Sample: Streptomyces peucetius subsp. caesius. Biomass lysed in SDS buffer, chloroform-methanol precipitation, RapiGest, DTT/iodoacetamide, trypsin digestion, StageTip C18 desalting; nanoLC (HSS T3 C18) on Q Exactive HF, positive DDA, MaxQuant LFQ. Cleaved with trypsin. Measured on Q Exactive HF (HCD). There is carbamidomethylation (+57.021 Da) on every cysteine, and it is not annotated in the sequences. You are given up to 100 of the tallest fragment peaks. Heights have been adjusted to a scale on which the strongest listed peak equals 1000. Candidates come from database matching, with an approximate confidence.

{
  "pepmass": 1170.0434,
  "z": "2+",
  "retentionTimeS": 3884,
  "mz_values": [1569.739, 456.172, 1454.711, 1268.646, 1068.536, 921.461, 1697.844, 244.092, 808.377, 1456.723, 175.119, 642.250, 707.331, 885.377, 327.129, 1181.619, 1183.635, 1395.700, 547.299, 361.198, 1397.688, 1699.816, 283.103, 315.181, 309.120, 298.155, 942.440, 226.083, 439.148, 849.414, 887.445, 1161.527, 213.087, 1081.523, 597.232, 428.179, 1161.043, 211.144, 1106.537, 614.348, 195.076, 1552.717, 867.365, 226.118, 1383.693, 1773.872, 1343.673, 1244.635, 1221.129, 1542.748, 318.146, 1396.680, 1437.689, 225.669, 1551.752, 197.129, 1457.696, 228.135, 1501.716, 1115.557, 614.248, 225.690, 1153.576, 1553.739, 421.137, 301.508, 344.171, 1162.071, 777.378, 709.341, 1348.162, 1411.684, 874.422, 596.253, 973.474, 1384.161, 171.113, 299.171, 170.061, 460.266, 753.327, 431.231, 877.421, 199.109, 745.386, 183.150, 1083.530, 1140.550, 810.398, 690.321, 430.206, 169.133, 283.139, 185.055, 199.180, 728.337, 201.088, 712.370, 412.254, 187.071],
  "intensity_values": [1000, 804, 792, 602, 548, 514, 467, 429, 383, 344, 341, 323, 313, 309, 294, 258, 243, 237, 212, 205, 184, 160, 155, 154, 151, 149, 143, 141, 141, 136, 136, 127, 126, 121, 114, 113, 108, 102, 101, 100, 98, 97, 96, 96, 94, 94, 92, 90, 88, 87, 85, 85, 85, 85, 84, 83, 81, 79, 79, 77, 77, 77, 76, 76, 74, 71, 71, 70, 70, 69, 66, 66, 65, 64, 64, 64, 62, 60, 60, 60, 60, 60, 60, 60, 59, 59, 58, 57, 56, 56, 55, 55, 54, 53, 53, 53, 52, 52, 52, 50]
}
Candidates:
- (pyro)-QTNEWKDGESLFLTCSVWR (confident, 99%)
Calculated monoisotopic mass: 2338.0688 Da
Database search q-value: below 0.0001
From protein: Single-stranded DNA-binding protein (OGH68_18500, A0ABY6I8T7)
Protein positions: 43-61
Taxon: Streptomyces peucetius
Observed mass: 2338.072 Da
Order not shown by the fragments: Q1-T2
Ion assignments: y1+ (175.119), int. GE (187.071), b2-H2O+ (195.076), b2+ (213.087), int. NE-H2O (226.083), int. NE (244.092), b3-H2O+ (309.120), int. WK (315.181), b3+ (327.129), y2-NH3+ (344.171), y2+ (361.198), a4+ (428.179), int. WKD (430.206), b4-NH3+ (439.148), b4+ (456.172), y3+ (460.266), y4+ (547.299), b5+ (642.250), y5+ (707.331), b6-NH3+ (753.327), y6+ (808.377), y14++ (849.414), b7-H2O+ (867.365), b7+ (885.377), y7+ (921.461), y8+ (1068.536), parent-H2O++ (1161.043), parent-NH3++ (1161.527), y9+ (1181.619), y10+ (1268.646), y11+ (1397.688), y12-NH3+ (1437.689), y12+ (1454.711), y13-NH3+ (1552.717), y13+ (1569.739), y14+ (1697.844)